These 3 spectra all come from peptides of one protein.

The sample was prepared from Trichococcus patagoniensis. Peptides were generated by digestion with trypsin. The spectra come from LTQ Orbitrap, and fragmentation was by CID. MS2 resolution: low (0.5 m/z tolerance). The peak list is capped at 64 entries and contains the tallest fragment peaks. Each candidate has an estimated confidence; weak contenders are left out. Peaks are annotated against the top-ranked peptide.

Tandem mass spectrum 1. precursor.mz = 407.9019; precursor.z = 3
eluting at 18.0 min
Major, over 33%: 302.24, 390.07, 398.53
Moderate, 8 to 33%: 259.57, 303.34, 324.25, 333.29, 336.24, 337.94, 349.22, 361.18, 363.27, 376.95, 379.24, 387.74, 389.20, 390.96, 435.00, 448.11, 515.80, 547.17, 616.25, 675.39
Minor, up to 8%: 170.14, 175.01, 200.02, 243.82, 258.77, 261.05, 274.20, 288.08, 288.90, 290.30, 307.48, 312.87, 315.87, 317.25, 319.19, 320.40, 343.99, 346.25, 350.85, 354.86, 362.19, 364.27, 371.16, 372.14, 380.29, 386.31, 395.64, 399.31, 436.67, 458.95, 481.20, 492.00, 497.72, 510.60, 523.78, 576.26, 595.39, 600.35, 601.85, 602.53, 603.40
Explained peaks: {"200.02": "a2", "337.94": "b6^2", "349.22": "y3", "363.27": "a3", "387.74": "b7^2", "448.11": "y4", "547.17": "y5 or y10^2", "576.26": "b5", "675.39": "b6"}
Match: KVYQGVVVSDK
Reliability: firm

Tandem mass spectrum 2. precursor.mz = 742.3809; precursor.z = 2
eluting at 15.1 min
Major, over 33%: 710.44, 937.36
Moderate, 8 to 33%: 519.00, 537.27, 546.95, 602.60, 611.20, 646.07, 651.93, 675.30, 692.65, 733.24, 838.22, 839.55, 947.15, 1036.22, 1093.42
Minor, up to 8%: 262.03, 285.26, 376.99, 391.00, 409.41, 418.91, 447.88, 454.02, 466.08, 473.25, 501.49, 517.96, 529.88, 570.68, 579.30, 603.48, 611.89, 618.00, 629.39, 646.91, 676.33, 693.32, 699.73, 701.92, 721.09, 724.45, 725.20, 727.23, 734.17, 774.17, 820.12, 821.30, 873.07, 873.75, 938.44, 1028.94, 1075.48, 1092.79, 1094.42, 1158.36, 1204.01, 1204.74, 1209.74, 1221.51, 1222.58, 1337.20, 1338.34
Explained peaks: {"262.03": "y2", "447.88": "b4", "519.00": "a5 or y4-H2O", "529.88": "b5-NH3", "537.27": "y4", "546.95": "b5", "611.20": "y11^2", "646.07": "b6", "646.91": "b6 M+1", "651.93": "y5", "692.65": "y12^2", "721.09": "y6-H2O", "727.23": "b7-H2O", "733.24": "p-H2O^2", "820.12": "y7-H2O", "838.22": "y7", "937.36": "y8", "938.44": "y8 M+1", "947.15": "b9", "1036.22": "y9", "1093.42": "y10", "1094.42": "y10 M+1", "1221.51": "y11", "1337.20": "b12", "1338.34": "b12 M+1"}
Match: VYQGVVVSDKM[Oxidation]DK
Reliability: firm

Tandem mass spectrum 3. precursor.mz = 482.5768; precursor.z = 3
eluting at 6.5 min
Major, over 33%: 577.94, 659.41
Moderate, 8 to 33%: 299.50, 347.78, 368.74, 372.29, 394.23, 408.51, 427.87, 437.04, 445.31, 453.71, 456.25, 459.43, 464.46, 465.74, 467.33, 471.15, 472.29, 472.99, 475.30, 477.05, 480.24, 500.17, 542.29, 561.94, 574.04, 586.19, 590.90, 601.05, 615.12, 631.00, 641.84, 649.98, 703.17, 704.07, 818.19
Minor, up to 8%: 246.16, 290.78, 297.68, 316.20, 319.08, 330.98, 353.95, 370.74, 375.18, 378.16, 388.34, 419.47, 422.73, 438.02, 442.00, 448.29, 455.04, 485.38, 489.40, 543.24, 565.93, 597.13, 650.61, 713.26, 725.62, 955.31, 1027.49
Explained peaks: {"246.16": "b4^2", "372.29": "b6^2", "437.04": "b7^2", "577.94": "y10^2", "615.12": "b10^2", "659.41": "y11^2", "703.17": "y6", "818.19": "y7", "955.31": "y8"}
Match: KYKAHDENNQAK
Reliability: firm

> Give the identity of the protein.
Small ribosomal subunit protein uS17 (rpsQ, A0A2T5IP95).

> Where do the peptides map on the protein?
KVYQGVVVSDK (9-19), VYQGVVVSDKMDK (10-22), KYKAHDENNQAK (46-57).

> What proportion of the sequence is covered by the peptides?
26/88 residues (30%).